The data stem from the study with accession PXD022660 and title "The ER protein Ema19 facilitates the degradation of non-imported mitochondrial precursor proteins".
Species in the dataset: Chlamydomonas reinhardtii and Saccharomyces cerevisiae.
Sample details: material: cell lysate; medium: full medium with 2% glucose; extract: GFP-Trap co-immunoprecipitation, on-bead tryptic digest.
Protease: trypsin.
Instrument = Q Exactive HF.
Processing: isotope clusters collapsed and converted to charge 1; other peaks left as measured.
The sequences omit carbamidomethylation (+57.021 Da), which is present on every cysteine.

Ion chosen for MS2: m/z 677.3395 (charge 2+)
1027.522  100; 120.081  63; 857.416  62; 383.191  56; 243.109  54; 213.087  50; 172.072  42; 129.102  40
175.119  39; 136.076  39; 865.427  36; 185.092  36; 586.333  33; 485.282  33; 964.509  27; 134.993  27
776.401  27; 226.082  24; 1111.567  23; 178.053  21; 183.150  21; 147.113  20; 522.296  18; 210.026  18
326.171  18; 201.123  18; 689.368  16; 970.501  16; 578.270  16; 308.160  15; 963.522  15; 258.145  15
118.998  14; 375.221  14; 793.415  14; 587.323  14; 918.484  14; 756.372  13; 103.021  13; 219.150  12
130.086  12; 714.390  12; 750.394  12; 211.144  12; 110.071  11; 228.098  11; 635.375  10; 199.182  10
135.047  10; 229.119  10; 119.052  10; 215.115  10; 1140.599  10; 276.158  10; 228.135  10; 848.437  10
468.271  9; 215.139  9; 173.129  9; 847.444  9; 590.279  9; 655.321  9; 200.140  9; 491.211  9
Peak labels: 147.113 is y1 +K, 276.158 is y2 +E, 375.221 is y3 +V, 522.296 is y4 +F, 635.375 is y5 +I, 750.394 is y6 +D, 865.427 is y7 +D, 964.509 is y8 +V, 1111.567 is y9 +F, 172.072 is b2 +NG, 243.109 is b3 +A, 129.102 is y1-H2O, 130.086 is y1-NH3, 258.145 is y2-H2O, 226.082 is b3-NH3, 215.115 is a3, 491.211 is internal DDIF, 120.081 is Imm-F
What it could be:
  NGAFVDDIFVEK	99%
Theoretical neutral mass: 1352.6612 Da; Mass error: +2.4 ppm; Share of listed intensity explained: 32%; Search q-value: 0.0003; Precursor neutral mass: 1352.664 Da; Order not shown by the fragments: N1-G2